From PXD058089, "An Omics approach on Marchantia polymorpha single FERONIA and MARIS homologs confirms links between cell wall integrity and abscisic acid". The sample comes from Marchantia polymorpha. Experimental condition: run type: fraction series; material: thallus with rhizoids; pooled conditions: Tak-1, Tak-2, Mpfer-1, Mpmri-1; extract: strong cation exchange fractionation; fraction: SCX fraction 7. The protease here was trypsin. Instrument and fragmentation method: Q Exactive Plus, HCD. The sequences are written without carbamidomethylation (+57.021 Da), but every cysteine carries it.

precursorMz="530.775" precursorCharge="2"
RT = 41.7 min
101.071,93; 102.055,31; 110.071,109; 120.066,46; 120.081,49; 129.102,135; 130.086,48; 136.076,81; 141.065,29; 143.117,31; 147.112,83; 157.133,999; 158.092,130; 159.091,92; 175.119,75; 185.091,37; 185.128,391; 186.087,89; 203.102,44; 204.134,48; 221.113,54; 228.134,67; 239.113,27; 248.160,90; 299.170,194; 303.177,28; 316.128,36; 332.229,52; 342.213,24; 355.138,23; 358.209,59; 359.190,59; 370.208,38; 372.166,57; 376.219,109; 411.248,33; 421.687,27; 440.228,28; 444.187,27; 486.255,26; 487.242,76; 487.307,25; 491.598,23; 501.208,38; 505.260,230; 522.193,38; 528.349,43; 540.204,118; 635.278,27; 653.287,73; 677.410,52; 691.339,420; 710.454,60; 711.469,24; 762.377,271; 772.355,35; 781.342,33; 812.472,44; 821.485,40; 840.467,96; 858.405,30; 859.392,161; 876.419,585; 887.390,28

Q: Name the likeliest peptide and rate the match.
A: ALNAWEQTK - near certain, 99%

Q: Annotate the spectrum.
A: [(157.13, "a2"), (876.42, "y7"), (691.34, "y5"), (185.13, "b2"), (762.38, "y6"), (505.26, "y4"), (299.17, "b3"), (859.39, "y7-NH3"), (129.10, "y1-H2O"), (158.09, "internal NA-CO"), (376.22, "y3"), (101.07, "immonium Q"), (159.09, "immonium W"), (248.16, "y2"), (186.09, "internal NA"), (147.11, "y1"), (228.13, "internal LN"), (358.21, "y3-H2O"), (359.19, "y3-NH3"), (372.17, "internal NAW"), (130.09, "y1-NH3"), (501.21, "internal NAWE"), (370.21, "b4"), (316.13, "internal WE"), (102.06, "immonium E"), (858.41, "y7-H2O"), (444.19, "internal WEQ"), (486.26, "y8-H2O++"), (342.21, "a4")]

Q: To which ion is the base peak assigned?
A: The peak at m/z 157.133 is a2: the first 2 residues (AL), charge 1+, minus CO.